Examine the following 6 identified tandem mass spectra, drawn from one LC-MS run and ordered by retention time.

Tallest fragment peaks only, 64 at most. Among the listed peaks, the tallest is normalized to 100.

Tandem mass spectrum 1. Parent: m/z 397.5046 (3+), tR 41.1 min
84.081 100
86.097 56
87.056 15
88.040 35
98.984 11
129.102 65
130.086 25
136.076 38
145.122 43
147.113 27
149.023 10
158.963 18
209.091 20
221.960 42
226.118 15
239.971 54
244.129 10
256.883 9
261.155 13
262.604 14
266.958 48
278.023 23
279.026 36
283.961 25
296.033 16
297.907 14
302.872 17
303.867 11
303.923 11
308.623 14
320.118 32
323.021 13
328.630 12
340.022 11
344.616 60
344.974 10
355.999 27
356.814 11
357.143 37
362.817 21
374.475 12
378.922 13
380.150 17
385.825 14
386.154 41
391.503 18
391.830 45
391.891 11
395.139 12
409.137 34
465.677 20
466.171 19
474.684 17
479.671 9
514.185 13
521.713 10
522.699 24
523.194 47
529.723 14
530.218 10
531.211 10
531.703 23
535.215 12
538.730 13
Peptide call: NKYEDEINK with a calcium ion in place of two protons (+37.947 Da) (unlocalised) 90%
Peak annotations:
84.081 100 <imm K-NH3>
86.097 56 <imm L/I>
87.056 15 <a1>
88.040 35 <n/a>
98.984 11 <n/a>
129.102 65 <y1-H2O>
130.086 25 <y1-NH3>
136.076 38 <imm Y>
145.122 43 <n/a>
147.113 27 <y1>
149.023 10 <n/a>
158.963 18 <n/a>
209.091 20 <n/a>
221.960 42 <n/a>
226.118 15 <b2-NH3>
239.971 54 <n/a>
244.129 10 <y2-NH3>
256.883 9 <n/a>
261.155 13 <y2>
262.604 14 <n/a>
266.958 48 <n/a>
278.023 23 <n/a>
279.026 36 <n/a>
283.961 25 <n/a>
296.033 16 <n/a>
297.907 14 <n/a>
302.872 17 <n/a>
303.867 11 <n/a>
303.923 11 <n/a>
308.623 14 <n/a>
320.118 32 <y5-NH3^2+>
323.021 13 <n/a>
328.630 12 <y5^2+>
340.022 11 <n/a>
344.616 60 <b5^2+>
344.974 10 <n/a>
355.999 27 <n/a>
356.814 11 <n/a>
357.143 37 <n/a>
362.817 21 <n/a>
374.475 12 <n/a>
378.922 13 <n/a>
380.150 17 <n/a>
385.825 14 <n/a>
386.154 41 <n/a>
391.503 18 <precursor-H2O^3+>
391.830 45 <precursor-NH3^3+>
391.891 11 <n/a>
395.139 12 <n/a>
409.137 34 <b6^2+>
465.677 20 <b7^2+>
466.171 19 <y7-NH3^2+>
474.684 17 <y7^2+>
479.671 9 <n/a>
514.185 13 <b8-NH3^2+>
521.713 10 <n/a>
522.699 24 <b8^2+>
523.194 47 <n/a>
529.723 14 <y8-H2O^2+>
530.218 10 <y8-NH3^2+>
531.211 10 <n/a>
531.703 23 <n/a>
535.215 12 <n/a>
538.730 13 <y8^2+>

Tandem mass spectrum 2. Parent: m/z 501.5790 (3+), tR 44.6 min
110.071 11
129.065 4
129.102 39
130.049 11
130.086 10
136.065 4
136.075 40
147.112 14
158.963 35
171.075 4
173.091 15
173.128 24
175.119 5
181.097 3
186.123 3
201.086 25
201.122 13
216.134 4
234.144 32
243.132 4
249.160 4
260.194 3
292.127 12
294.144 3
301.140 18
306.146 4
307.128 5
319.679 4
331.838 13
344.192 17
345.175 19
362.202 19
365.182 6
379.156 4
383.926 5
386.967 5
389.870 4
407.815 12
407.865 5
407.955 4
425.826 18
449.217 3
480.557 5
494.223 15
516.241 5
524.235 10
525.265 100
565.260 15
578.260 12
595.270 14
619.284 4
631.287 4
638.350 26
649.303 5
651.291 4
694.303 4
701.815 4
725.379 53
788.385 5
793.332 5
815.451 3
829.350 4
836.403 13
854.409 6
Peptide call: SK[Hex]AEAESLYQSK 90%
Peak annotations:
110.071 11 <n/a>
129.065 4 <n/a>
129.102 39 <y1-H2O>
130.049 11 <n/a>
130.086 10 <y1-NH3>
136.065 4 <n/a>
136.075 40 <imm Y>
147.112 14 <y1>
158.963 35 <n/a>
171.075 4 <n/a>
173.091 15 <y3-NH3^2+>
173.128 24 <int(SL-CO)>
175.119 5 <n/a>
181.097 3 <n/a>
186.123 3 <n/a>
201.086 25 <int(AE)>
201.122 13 <int(SL)>
216.134 4 <y2-H2O>
234.144 32 <y2>
243.132 4 <n/a>
249.160 4 <n/a>
260.194 3 <n/a>
292.127 12 <int(YQ)>
294.144 3 <n/a>
301.140 18 <n/a>
306.146 4 <n/a>
307.128 5 <n/a>
319.679 4 <y5^2+>
331.838 13 <n/a>
344.192 17 <y3-H2O>
345.175 19 <y3-NH3>
362.202 19 <y3>
365.182 6 <n/a>
379.156 4 <n/a>
383.926 5 <n/a>
386.967 5 <n/a>
389.870 4 <n/a>
407.815 12 <n/a>
407.865 5 <n/a>
407.955 4 <n/a>
425.826 18 <n/a>
449.217 3 <n/a>
480.557 5 <n/a>
494.223 15 <n/a>
516.241 5 <n/a>
524.235 10 <n/a>
525.265 100 <y4>
565.260 15 <n/a>
578.260 12 <b4>
595.270 14 <n/a>
619.284 4 <n/a>
631.287 4 <b5-H2O>
638.350 26 <y5>
649.303 5 <b5>
651.291 4 <n/a>
694.303 4 <n/a>
701.815 4 <n/a>
725.379 53 <y6>
788.385 5 <n/a>
793.332 5 <n/a>
815.451 3 <n/a>
829.350 4 <n/a>
836.403 13 <y7-H2O>
854.409 6 <n/a>

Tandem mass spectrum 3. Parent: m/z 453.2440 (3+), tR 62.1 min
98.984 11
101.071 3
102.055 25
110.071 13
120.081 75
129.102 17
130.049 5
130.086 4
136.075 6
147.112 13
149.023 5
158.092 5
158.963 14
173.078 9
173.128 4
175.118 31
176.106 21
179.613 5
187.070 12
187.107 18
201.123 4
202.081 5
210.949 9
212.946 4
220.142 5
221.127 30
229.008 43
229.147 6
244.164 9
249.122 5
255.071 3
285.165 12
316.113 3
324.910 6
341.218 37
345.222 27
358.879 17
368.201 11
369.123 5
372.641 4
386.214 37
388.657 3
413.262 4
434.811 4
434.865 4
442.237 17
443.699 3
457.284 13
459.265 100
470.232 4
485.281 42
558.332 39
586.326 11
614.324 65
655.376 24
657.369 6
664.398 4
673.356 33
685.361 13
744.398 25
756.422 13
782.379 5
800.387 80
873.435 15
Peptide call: RQTVEADVNGLR 99%
Peak annotations:
98.984 11 <n/a>
101.071 3 <imm Q>
102.055 25 <imm E>
110.071 13 <n/a>
120.081 75 <n/a>
129.102 17 <n/a>
130.049 5 <n/a>
130.086 4 <n/a>
136.075 6 <n/a>
147.112 13 <n/a>
149.023 5 <n/a>
158.092 5 <y1-NH3>
158.963 14 <n/a>
173.078 9 <n/a>
173.128 4 <int(TV-CO)>
175.118 31 <y1>
176.106 21 <n/a>
179.613 5 <n/a>
187.070 12 <int(AD)>
187.107 18 <n/a>
201.123 4 <int(TV)>
202.081 5 <n/a>
210.949 9 <n/a>
212.946 4 <n/a>
220.142 5 <n/a>
221.127 30 <n/a>
229.008 43 <n/a>
229.147 6 <n/a>
244.164 9 <n/a>
249.122 5 <n/a>
255.071 3 <n/a>
285.165 12 <b2>
316.113 3 <int(EAD)>
324.910 6 <n/a>
341.218 37 <n/a>
345.222 27 <y3>
358.879 17 <n/a>
368.201 11 <b3-H2O>
369.123 5 <n/a>
372.641 4 <n/a>
386.214 37 <b3>
388.657 3 <n/a>
413.262 4 <n/a>
434.811 4 <n/a>
434.865 4 <n/a>
442.237 17 <y4-NH3>
443.699 3 <n/a>
457.284 13 <a4>
459.265 100 <y4>
470.232 4 <n/a>
485.281 42 <b4>
558.332 39 <y5>
586.326 11 <a5>
614.324 65 <b5>
655.376 24 <n/a>
657.369 6 <a6>
664.398 4 <n/a>
673.356 33 <y6>
685.361 13 <b6>
744.398 25 <y7>
756.422 13 <n/a>
782.379 5 <b7-H2O>
800.387 80 <b7>
873.435 15 <y8>

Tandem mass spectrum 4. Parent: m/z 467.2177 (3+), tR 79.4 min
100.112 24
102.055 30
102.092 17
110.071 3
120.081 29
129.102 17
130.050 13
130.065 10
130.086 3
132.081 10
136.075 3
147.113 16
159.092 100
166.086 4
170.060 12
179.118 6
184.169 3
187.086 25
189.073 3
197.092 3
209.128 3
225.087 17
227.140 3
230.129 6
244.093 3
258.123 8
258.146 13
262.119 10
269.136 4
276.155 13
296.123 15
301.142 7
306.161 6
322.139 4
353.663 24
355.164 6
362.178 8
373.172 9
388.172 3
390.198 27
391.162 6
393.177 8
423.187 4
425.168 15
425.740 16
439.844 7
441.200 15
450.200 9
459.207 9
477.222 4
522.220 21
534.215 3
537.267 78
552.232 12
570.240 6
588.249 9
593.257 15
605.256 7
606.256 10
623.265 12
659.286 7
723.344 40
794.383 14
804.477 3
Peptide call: K[Hex]DAEAWFNEK 90%
Peak annotations:
100.112 24 <n/a>
102.055 30 <imm E>
102.092 17 <n/a>
110.071 3 <n/a>
120.081 29 <imm F>
129.102 17 <y1-H2O>
130.050 13 <n/a>
130.065 10 <n/a>
130.086 3 <y1-NH3>
132.081 10 <n/a>
136.075 3 <n/a>
147.113 16 <y1>
159.092 100 <imm W>
166.086 4 <n/a>
170.060 12 <n/a>
179.118 6 <n/a>
184.169 3 <n/a>
187.086 25 <n/a>
189.073 3 <n/a>
197.092 3 <n/a>
209.128 3 <n/a>
225.087 17 <n/a>
227.140 3 <n/a>
230.129 6 <int(AW-CO)>
244.093 3 <int(NE)>
258.123 8 <int(AW)>
258.146 13 <y2-H2O>
262.119 10 <int(FN)>
269.136 4 <y4^2+>
276.155 13 <y2>
296.123 15 <n/a>
301.142 7 <n/a>
306.161 6 <n/a>
322.139 4 <n/a>
353.663 24 <y5-NH3^2+>
355.164 6 <n/a>
362.178 8 <y5^2+>
373.172 9 <y3-NH3>
388.172 3 <b2-H2O>
390.198 27 <y3>
391.162 6 <int(FNE)>
393.177 8 <n/a>
423.187 4 <b6-H2O^2+>
425.168 15 <n/a>
425.740 16 <n/a>
439.844 7 <n/a>
441.200 15 <n/a>
450.200 9 <n/a>
459.207 9 <b3-H2O>
477.222 4 <b3>
522.220 21 <n/a>
534.215 3 <n/a>
537.267 78 <y4>
552.232 12 <n/a>
570.240 6 <n/a>
588.249 9 <b4-H2O>
593.257 15 <n/a>
605.256 7 <n/a>
606.256 10 <b4>
623.265 12 <n/a>
659.286 7 <b5-H2O>
723.344 40 <y5>
794.383 14 <y6>
804.477 3 <n/a>

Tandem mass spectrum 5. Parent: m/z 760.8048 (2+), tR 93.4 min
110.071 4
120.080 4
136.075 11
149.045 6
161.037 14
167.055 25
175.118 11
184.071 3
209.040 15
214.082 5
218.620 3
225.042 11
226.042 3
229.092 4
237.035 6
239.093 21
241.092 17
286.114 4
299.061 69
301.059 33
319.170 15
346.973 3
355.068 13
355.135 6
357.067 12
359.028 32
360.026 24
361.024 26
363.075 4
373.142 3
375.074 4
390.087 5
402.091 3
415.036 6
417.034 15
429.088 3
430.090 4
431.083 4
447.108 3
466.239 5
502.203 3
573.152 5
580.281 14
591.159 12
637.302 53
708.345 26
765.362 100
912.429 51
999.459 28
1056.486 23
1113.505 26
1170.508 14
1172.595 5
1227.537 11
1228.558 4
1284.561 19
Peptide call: SC[+45.9877]GGGGGSFGAGGGFGSR 90%
Peak annotations:
110.071 4 <n/a>
120.080 4 <imm F>
136.075 11 <n/a>
149.045 6 <n/a>
161.037 14 <n/a>
167.055 25 <n/a>
175.118 11 <y1>
184.071 3 <n/a>
209.040 15 <a2>
214.082 5 <n/a>
218.620 3 <n/a>
225.042 11 <n/a>
226.042 3 <n/a>
229.092 4 <int(GGGG)>
237.035 6 <b2>
239.093 21 <n/a>
241.092 17 <n/a>
286.114 4 <n/a>
299.061 69 <n/a>
301.059 33 <n/a>
319.170 15 <y3>
346.973 3 <n/a>
355.068 13 <n/a>
355.135 6 <n/a>
357.067 12 <n/a>
359.028 32 <n/a>
360.026 24 <n/a>
361.024 26 <n/a>
363.075 4 <n/a>
373.142 3 <n/a>
375.074 4 <n/a>
390.087 5 <b5-H2O>
402.091 3 <n/a>
415.036 6 <n/a>
417.034 15 <n/a>
429.088 3 <n/a>
430.090 4 <n/a>
431.083 4 <n/a>
447.108 3 <b6-H2O>
466.239 5 <y4>
502.203 3 <n/a>
573.152 5 <n/a>
580.281 14 <y6>
591.159 12 <b8-H2O>
637.302 53 <y7>
708.345 26 <y8>
765.362 100 <y9>
912.429 51 <y10>
999.459 28 <y11>
1056.486 23 <y12>
1113.505 26 <y13>
1170.508 14 <n/a>
1172.595 5 <n/a>
1227.537 11 <y15>
1228.558 4 <n/a>
1284.561 19 <y16>

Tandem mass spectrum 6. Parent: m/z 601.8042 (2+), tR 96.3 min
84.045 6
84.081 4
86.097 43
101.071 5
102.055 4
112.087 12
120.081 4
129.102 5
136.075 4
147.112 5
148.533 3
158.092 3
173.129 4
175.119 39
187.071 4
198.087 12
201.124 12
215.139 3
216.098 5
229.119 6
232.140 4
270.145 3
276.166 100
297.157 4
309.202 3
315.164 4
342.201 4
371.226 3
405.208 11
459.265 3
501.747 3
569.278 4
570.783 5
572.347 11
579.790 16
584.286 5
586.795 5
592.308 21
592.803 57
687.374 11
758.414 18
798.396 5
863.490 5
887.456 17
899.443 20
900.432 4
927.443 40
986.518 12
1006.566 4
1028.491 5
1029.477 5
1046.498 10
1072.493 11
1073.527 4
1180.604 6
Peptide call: ISGLIYEETR, carrying a sodium ion in place of a proton (+21.982 Da) at an undetermined site 90%
Peak annotations:
84.045 6 <imm E-H2O>
84.081 4 <n/a>
86.097 43 <imm L/I>
101.071 5 <n/a>
102.055 4 <imm E>
112.087 12 <imm R-NH3>
120.081 4 <n/a>
129.102 5 <n/a>
136.075 4 <imm Y>
147.112 5 <n/a>
148.533 3 <n/a>
158.092 3 <y1-NH3>
173.129 4 <a2>
175.119 39 <y1>
187.071 4 <n/a>
198.087 12 <n/a>
201.124 12 <b2>
215.139 3 <n/a>
216.098 5 <n/a>
229.119 6 <n/a>
232.140 4 <n/a>
270.145 3 <n/a>
276.166 100 <y2>
297.157 4 <n/a>
309.202 3 <n/a>
315.164 4 <n/a>
342.201 4 <n/a>
371.226 3 <b4>
405.208 11 <y3>
459.265 3 <n/a>
501.747 3 <y8^2+>
569.278 4 <n/a>
570.783 5 <n/a>
572.347 11 <n/a>
579.790 16 <n/a>
584.286 5 <n/a>
586.795 5 <n/a>
592.308 21 <n/a>
592.803 57 <precursor-H2O^2+>
687.374 11 <n/a>
758.414 18 <n/a>
798.396 5 <b7>
863.490 5 <n/a>
887.456 17 <n/a>
899.443 20 <a8>
900.432 4 <n/a>
927.443 40 <b8>
986.518 12 <n/a>
1006.566 4 <n/a>
1028.491 5 <b9>
1029.477 5 <n/a>
1046.498 10 <n/a>
1072.493 11 <y9-NH3>
1073.527 4 <n/a>
1180.604 6 <n/a>

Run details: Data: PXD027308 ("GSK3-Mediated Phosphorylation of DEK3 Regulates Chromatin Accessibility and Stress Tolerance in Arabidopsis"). Species of origin: Arabidopsis thaliana. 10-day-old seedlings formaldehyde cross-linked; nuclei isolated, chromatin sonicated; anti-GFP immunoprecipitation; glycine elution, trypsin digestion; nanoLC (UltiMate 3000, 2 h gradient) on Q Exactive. Conditions of this sample: material: seedling nuclei; time: 10 days old; treatment: GFP immunoprecipitation; extract: anti-GFP pull-down of cross-linked nuclear extract. The peptides result from digestion with trypsin. Fragment spectra were generated by HCD and measured on Q Exactive.